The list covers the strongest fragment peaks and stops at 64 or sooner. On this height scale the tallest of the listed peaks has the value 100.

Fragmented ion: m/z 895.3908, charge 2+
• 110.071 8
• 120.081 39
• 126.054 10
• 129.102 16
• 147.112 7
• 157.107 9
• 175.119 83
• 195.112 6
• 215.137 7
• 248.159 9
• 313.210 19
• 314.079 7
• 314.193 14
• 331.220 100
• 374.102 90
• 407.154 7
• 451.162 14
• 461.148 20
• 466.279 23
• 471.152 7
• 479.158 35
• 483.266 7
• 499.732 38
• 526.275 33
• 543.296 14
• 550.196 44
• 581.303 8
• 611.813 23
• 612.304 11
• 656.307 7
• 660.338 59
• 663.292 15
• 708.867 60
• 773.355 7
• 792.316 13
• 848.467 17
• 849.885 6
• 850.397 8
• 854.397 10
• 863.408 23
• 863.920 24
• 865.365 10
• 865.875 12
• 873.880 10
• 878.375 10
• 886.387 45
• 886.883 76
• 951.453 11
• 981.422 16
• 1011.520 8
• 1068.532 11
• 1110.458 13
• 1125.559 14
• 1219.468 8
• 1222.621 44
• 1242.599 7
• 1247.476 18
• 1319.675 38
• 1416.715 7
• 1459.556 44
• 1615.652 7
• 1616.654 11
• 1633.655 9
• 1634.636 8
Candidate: C(pyrocam)TSFALESC(cam)AHPDRR (0.70)
Measured neutral mass: 1788.767 Da
Annotation:
• 110.071 8 immonium H
• 120.081 39 immonium F
• 126.054 10 unassigned
• 129.102 16 unassigned
• 147.112 7 unassigned
• 157.107 9 y1-18
• 175.119 83 y1
• 195.112 6 unassigned
• 215.137 7 unassigned
• 248.159 9 unassigned
• 313.210 19 y2-18
• 314.079 7 b3-18
• 314.193 14 y2-17
• 331.220 100 y2
• 374.102 90 unassigned
• 407.154 7 unassigned
• 451.162 14 a4
• 461.148 20 b4-18
• 466.279 23 unassigned
• 471.152 7 unassigned
• 479.158 35 b4
• 483.266 7 unassigned
• 499.732 38 y8^2+
• 526.275 33 y4-17
• 543.296 14 y4
• 550.196 44 b5
• 581.303 8 unassigned
• 611.813 23 unassigned
• 612.304 11 unassigned
• 656.307 7 y11^2+
• 660.338 59 unassigned
• 663.292 15 unassigned
• 708.867 60 unassigned
• 773.355 7 y13^2+
• 792.316 13 b7
• 848.467 17 unassigned
• 849.885 6 unassigned
• 850.397 8 unassigned
• 854.397 10 unassigned
• 863.408 23 unassigned
• 863.920 24 unassigned
• 865.365 10 unassigned
• 865.875 12 unassigned
• 873.880 10 unassigned
• 878.375 10 unassigned
• 886.387 45 precursor-18^2+
• 886.883 76 precursor-17^2+
• 951.453 11 unassigned
• 981.422 16 y8-17
• 1011.520 8 unassigned
• 1068.532 11 unassigned
• 1110.458 13 y9-17
• 1125.559 14 unassigned
• 1219.468 8 unassigned
• 1222.621 44 unassigned
• 1242.599 7 unassigned
• 1247.476 18 b11
• 1319.675 38 unassigned
• 1416.715 7 unassigned
• 1459.556 44 b13
• 1615.652 7 b14
• 1616.654 11 b14 isotope
• 1633.655 9 unassigned
• 1634.636 8 unassigned

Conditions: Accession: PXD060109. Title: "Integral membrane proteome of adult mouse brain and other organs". Sample origin: Mus musculus. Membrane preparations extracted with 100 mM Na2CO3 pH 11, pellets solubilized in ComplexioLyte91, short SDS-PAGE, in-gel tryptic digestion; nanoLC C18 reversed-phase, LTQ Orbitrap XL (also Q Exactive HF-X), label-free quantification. Sample conditions: genotype: wild type; material: heart; extract: integral membrane fraction (carbonate-extracted); time: adult. For digestion, trypsin was used.